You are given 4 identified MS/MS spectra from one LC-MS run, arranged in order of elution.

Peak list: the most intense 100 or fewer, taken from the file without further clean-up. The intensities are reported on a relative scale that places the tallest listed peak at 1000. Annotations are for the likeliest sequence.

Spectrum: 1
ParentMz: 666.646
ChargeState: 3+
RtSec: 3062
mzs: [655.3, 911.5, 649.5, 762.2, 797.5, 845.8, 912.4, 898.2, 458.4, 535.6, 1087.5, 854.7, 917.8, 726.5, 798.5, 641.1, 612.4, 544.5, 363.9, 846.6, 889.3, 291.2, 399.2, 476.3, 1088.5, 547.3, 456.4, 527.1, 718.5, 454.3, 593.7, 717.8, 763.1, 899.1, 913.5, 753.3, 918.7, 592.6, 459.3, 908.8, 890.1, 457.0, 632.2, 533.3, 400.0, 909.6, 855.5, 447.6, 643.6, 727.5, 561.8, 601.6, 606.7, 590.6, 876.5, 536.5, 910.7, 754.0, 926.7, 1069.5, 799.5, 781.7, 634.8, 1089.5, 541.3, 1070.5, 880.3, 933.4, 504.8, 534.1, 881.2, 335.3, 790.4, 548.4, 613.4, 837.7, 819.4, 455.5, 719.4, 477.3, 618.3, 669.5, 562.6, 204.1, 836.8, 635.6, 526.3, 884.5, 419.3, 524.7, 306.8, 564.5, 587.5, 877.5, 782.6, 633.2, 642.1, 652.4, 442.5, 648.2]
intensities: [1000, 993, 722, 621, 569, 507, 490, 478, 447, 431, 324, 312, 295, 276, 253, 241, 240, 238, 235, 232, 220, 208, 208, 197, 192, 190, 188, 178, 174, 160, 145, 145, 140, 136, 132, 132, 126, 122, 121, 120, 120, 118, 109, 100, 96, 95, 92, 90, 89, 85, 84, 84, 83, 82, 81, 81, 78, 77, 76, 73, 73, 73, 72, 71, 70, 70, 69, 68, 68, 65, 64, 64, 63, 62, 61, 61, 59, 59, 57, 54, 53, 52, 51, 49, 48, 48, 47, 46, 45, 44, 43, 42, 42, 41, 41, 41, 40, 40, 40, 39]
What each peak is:
| m/z | ion |
|---|---|
| 204.1 | y2 +GQ |
| 291.2 | y3 +S |
| 419.3 | y4 +Q |
| 476.3 | y5 +G |
| 547.3 | y6 +A |
| 718.5 | y8 +GN |
| 819.4 | y9 +T |
| 876.5 | y10 +G |
| 933.4 | y11 +G |
| 1087.5 | y13 +PG |
| 458.4 | b2 +(tmt)-NN |
| 612.4 | b4 +PG |
| 669.5 | b5 +G |
| 726.5 | b6 +G |
| 797.5 | b7 +A |
| 911.5 | b8 +N |
| 533.3 | b10^2+ +PG |
| 561.8 | b11^2+ +G |
| 590.6 | b12^2+ +G |
| 641.1 | b13^2+ +T |
| 762.2 | b16^2+ +GNA |
| 854.7 | b18^2+ +GQ |
| 898.2 | b19^2+ +S |
| 652.4 | b5-17 |
| 845.8 | b18-18^2+ |
| 459.3 | b2 iso1 |
| 477.3 | y5 iso1 |
| 548.4 | y6 iso1 |
| 613.4 | b4 iso1 |
| 719.4 | y8 iso1 |
| 727.5 | b6 iso1 |
| 798.5 | b7 iso1 |
| 877.5 | y10 iso1 |
| 912.4 | b8 iso1 |
| 1088.5 | y13 iso1 |
Peptide: (tmt)-NNPGGGANPGGGTGNAGQSGQ (confidence 99%)
Modified residues: a TMT 6/10/11-plex tag on the N-terminus | Formula: C75[13C]4H125N28[15N]O32 | Calculated monoisotopic mass: 1996.9150 Da | Share of listed intensity explained: 49%

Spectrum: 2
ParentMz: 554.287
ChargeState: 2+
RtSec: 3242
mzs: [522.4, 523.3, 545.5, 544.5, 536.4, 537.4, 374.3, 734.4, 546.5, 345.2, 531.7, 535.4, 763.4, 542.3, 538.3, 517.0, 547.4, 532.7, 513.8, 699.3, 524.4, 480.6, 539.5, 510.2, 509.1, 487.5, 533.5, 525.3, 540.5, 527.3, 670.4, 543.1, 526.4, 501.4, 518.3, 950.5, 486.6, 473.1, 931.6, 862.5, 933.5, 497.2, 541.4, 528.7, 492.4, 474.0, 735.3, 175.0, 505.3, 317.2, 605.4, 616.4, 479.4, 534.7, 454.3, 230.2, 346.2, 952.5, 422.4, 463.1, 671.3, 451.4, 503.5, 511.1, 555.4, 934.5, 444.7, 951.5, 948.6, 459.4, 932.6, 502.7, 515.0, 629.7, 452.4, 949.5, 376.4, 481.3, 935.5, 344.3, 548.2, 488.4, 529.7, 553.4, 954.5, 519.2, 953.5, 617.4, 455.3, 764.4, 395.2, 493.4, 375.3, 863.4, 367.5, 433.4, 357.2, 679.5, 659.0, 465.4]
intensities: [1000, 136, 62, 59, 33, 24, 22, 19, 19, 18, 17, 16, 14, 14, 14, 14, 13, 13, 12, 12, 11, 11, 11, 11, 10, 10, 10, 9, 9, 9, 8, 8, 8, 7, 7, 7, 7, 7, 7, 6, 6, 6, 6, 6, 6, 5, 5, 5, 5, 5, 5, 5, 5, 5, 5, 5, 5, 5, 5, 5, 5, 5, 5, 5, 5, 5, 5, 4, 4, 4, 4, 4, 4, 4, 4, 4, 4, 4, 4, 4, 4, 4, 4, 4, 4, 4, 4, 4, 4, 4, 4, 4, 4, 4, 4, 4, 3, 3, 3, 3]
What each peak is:
| m/z | ion |
|---|---|
| 374.3 | y3 +QAR |
| 545.5 | parent-18^2+ |
| 375.3 | y3 iso1 |
Peptide: (tmt)-DM(ox)LEQAR (confidence 90%)
Modified residues: a TMT 6/10/11-plex tag on the N-terminus and oxidation on M2 | Formula: C42[13C]4H79N12[15N]O16S | Calculated monoisotopic mass: 1106.5593 Da | Share of listed intensity explained: 4%

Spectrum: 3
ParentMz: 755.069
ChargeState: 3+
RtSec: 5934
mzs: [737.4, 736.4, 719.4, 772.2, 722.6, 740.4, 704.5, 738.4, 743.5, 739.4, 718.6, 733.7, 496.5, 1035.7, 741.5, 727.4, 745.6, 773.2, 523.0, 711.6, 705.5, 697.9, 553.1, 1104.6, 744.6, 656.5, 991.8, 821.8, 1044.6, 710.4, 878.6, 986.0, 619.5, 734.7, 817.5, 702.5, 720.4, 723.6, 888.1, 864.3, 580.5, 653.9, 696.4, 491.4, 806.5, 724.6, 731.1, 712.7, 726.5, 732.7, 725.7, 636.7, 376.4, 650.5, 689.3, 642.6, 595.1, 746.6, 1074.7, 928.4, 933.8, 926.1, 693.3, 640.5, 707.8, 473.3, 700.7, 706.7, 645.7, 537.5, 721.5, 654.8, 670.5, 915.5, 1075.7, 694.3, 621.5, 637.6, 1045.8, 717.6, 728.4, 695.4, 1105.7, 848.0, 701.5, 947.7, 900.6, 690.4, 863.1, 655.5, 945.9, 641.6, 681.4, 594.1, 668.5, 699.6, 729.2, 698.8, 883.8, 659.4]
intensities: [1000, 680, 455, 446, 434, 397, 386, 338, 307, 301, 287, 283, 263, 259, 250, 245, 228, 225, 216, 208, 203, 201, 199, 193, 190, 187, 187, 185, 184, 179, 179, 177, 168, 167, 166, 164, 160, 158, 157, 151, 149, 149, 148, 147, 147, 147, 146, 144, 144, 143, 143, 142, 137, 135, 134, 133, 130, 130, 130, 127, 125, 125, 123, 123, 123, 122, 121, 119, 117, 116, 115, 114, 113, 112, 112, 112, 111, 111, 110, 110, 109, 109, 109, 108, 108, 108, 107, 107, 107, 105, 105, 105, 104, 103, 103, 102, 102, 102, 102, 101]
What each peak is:
| m/z | ion |
|---|---|
| 704.5 | y5 |
| 1044.6 | y8 +PDQ |
| 523.0 | y8^2+ |
| 580.5 | y9^2+ +D |
| 1104.6 | b8 |
| 553.1 | b8^2+ |
| 878.6 | b14^2+ or b6 |
| 705.5 | y5 iso1 |
| 1105.7 | b8 iso1 |
Peptide: (tmt)-LVSMAFLIDPDQPVM(ox)WR (confidence 90%)
Modified residues: a TMT 6/10/11-plex tag on the N-terminus and oxidation on M15 | Formula: C101[13C]4H164N23[15N]O27S2 | Calculated monoisotopic mass: 2262.1744 Da | Share of listed intensity explained: 10%

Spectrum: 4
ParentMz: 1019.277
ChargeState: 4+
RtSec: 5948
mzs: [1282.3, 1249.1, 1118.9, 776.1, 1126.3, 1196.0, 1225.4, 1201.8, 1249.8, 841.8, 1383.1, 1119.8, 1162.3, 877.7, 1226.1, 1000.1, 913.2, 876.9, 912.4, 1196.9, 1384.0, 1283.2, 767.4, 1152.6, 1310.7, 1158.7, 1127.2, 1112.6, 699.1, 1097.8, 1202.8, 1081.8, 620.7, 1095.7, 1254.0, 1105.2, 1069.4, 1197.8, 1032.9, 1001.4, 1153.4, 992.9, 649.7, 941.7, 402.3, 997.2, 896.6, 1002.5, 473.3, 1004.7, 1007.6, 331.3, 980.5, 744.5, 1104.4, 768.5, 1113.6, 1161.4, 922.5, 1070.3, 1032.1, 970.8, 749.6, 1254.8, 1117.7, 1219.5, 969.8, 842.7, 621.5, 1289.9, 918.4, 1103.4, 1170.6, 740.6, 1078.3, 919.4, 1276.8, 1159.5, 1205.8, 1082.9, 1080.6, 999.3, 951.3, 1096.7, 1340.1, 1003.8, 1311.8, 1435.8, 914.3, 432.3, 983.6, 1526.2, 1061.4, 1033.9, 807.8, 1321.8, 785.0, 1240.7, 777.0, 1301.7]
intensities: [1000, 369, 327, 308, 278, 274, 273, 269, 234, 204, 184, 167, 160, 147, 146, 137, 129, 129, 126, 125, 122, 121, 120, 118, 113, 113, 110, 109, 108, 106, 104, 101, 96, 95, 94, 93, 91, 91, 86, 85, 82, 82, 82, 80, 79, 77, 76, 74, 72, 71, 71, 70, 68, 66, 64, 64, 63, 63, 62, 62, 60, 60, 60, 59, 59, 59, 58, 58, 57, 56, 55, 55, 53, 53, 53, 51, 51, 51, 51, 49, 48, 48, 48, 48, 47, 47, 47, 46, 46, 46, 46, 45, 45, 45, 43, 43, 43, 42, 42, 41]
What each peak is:
| m/z | ion |
|---|---|
| 331.3 | y3 +VGR |
| 402.3 | y4 +A |
| 473.3 | y5 +A |
| 767.4 | y7 +FF |
| 896.6 | y8 +E |
| 1095.7 | y10 +AQ |
| 1310.7 | y12 +SQ |
| 1097.8 | y20^2+ |
| 1126.3 | y21^2+ +G |
| 1254.0 | y24^2+ +IAA |
| 432.3 | b2 +(tmt)-AM |
| 744.5 | b5 +PNT |
| 912.4 | b7 +PA |
| 1112.6 | b9 +TV |
| 1240.7 | b11 +GA |
| 699.1 | b13^2+ +GV |
| 1069.4 | b21^2+ |
| 1118.9 | b22^2+ +V |
| 1383.1 | b27^2+ |
| 1196.0 | b24-18^2+ |
| 841.8 | b16^2+ or b6 |
| 1152.6 | b10-17 or y22-18^2+ |
| 768.5 | y7 iso1 |
| 1096.7 | y10 iso1 |
| 1113.6 | b9 iso1 |
| 1311.8 | y12 iso1 |
Peptide: (tmt)-AMPNTPATVGAGVTAIAAGQQVTADQLSQAQEFFAAVGR (confidence 99%)
Modified residues: a TMT 6/10/11-plex tag on the N-terminus | Formula: C174[13C]4H286N49[15N]O57S | Calculated monoisotopic mass: 4073.0843 Da | Share of listed intensity explained: 29%

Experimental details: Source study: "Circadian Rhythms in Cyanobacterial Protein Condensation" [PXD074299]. The biological source of the sample is Synechococcus elongatus PCC 7942 = FACHB-805. Pellet and supernatant proteins chloroform-methanol extracted, trypsin digested, TMT labelled and fractionated; nano C18 Reprosil column, 180 min ACN gradient, Orbitrap Fusion Lumos DDA top20 HCD. Sample details: strain: PCC 7942; time: dawn; extract: insoluble pellet fraction. Protease: trypsin. How were the spectra acquired? On Orbitrap Fusion Lumos, using CID. Fragment m/z values are accurate only to about 0.5.